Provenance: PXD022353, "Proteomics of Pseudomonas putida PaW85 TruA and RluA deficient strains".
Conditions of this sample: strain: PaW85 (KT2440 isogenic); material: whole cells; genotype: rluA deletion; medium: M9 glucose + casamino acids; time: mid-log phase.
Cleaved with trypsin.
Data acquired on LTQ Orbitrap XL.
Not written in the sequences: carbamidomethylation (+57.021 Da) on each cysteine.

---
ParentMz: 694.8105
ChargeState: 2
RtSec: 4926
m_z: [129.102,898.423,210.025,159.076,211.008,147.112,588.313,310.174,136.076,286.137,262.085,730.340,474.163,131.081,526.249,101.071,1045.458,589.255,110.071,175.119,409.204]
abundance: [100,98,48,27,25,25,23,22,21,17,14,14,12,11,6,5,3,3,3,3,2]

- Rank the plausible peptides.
  SAANM(ox)PAGFTDYK
P(correct): 99%

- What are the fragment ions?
  y1+ = 147.112, y2+ = 310.174, y4+ = 526.249, y6+ = 730.340, y8+ = 898.423, y9+ = 1045.458, b2+ = 159.076, y1-H2O+ = 129.102, b5-NH3+ = 474.163, a2+ = 131.081, internal NM(ox) = 262.085, internal PAGFTD = 589.255, imm Y = 136.076

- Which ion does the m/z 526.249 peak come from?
  The peak at m/z 526.249 belongs to y4+, i.e. the last 4 residues (TDYK), charge 1+.

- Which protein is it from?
  Adenosylhomocysteinase (ahcY, A5WA09), residues 2 to 14.

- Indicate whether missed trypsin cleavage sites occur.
  No site was missed.